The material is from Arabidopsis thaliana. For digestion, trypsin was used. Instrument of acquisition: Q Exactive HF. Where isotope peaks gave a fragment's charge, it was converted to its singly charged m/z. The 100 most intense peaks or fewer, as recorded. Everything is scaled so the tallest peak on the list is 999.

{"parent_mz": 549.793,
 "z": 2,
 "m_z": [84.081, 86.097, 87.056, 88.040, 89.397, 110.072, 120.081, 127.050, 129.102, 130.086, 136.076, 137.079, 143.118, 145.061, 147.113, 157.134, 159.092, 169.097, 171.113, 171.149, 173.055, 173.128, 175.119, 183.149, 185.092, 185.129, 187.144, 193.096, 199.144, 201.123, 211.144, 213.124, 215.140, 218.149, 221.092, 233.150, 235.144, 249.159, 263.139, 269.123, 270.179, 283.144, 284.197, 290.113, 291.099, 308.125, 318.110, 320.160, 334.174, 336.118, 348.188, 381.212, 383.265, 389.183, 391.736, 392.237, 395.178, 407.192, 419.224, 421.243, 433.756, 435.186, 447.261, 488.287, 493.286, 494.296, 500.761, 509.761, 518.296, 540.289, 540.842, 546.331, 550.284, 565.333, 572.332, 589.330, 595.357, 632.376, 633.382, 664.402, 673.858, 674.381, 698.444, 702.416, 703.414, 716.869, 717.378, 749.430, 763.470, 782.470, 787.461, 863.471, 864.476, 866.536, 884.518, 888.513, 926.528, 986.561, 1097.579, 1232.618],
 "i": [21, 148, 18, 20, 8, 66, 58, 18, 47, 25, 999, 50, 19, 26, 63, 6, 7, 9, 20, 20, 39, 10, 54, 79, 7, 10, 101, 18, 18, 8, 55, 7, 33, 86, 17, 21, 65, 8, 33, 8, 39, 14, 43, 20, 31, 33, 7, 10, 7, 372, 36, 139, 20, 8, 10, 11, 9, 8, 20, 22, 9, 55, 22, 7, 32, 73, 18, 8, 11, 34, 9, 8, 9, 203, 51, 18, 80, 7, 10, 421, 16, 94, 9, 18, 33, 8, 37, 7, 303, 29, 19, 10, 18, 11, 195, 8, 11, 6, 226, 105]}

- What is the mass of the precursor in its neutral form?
  M = (m/z − 1.00728) × 2 = 1097.571 Da.

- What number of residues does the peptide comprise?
  Number of residues: 10.

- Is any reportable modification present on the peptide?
  No, none to report.

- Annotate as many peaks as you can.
  84.081	imm K-NH3
86.097	imm L/I
88.040	a1
129.102	y1-H2O
130.086	y1-NH3
136.076	imm Y
137.079	imm Y M+1
143.118	internal VA-CO
145.061	a2
147.113	y1
157.134	internal AL-CO
171.113	internal VA
171.149	internal VV-CO
173.055	b2
185.129	internal AL
193.096	internal GY-CO
199.144	internal VV
201.123	y2-NH3
218.149	y2
221.092	internal GY
235.144	internal YV-CO
263.139	internal YV
270.179	internal VVA
284.197	internal VAL
308.125	a3
318.110	b3-H2O
320.160	internal GYV
336.118	b3
348.188	internal ALY
381.212	y3
383.265	internal VVAL
407.192	a4
435.186	b4
447.261	internal VALY
494.296	y4
565.333	y5
664.402	y6
763.470	y7
926.528	y8

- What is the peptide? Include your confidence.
  * DGYVVALYAK - 99%